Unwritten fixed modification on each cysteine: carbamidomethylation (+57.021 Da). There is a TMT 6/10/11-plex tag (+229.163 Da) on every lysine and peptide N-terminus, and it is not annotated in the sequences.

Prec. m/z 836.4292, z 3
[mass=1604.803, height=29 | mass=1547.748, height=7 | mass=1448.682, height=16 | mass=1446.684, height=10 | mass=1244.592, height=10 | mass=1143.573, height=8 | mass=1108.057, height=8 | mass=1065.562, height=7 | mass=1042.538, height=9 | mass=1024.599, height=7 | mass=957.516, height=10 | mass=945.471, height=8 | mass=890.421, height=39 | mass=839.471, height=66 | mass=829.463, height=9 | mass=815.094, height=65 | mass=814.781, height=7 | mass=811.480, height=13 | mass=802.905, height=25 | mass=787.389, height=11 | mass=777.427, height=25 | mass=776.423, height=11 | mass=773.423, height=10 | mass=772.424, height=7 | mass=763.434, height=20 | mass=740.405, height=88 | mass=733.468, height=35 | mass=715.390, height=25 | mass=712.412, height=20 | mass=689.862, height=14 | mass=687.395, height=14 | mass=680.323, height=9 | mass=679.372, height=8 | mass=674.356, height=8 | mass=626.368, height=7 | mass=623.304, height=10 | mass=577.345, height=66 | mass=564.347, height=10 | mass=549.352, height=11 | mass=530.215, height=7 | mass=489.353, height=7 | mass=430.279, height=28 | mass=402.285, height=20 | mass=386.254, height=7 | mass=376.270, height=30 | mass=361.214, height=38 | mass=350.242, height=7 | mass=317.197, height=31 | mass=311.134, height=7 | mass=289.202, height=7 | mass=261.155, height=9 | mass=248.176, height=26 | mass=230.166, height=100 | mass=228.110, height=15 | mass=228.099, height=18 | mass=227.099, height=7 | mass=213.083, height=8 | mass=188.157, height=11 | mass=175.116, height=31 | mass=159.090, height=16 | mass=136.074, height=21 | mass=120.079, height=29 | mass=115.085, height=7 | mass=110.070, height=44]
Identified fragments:
- y1, 175.12
- y3, 361.21
- y5, 623.30
- b1, 317.20
- b2, 430.28
- b3, 577.35
- b4, 740.41
- b5, 839.47
- b7, 1065.56
- b9²⁺, 777.43
- y8-CH4SO, 890.42
- y12-CH4SO, 1604.80
- a1, 289.20
- a2, 402.29
- a3, 549.35
- a4, 712.41
- a5, 811.48
- prec-CH4SO³⁺, 815.09
- PEMK internal, 715.39
- Imm-F, 120.08
- Imm-Y, 136.07
- whole tag, 230.17
Sequence: SIFYVPEMKPSM[Oxidation]FDVSR, strong, 90%; alternatively SIFYVPEM[Oxidation]KPSMFDVSR, very weak, 10%
Chemical formula: C109[13C]8H181N23[15N]2O31S2
Theoretical neutral mass: 2506.3006 Da
Matched intensity: 60%
Bonds covered: 10 of 16
Source protein: Heat shock protein 75 kDa, mitochondrial (Trap1, Q9CQN1)
Residues: 343-359
Measured neutral mass: 2506.266 Da

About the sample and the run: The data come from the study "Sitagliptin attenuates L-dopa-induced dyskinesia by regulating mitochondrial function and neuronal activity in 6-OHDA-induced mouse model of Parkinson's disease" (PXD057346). The sample was prepared from Mus musculus. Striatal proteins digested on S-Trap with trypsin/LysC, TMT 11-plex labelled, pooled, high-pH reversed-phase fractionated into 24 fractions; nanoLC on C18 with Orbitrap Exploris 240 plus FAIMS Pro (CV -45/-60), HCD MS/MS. Digest: trypsin. How were the spectra acquired? On Orbitrap Exploris 240, using HCD.